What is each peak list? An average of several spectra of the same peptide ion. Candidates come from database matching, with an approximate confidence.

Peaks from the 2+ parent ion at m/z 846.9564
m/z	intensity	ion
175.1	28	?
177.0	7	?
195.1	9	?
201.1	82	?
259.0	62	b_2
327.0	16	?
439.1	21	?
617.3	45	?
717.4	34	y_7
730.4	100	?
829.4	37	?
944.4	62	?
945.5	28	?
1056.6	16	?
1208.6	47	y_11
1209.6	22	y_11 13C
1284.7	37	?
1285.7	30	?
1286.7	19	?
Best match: EELLEYAQSIISGLK (about even)

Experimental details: Material from Zea mays was analysed. Fragmentation method: HCD. The fragment scans are low resolution (about ±0.5 m/z).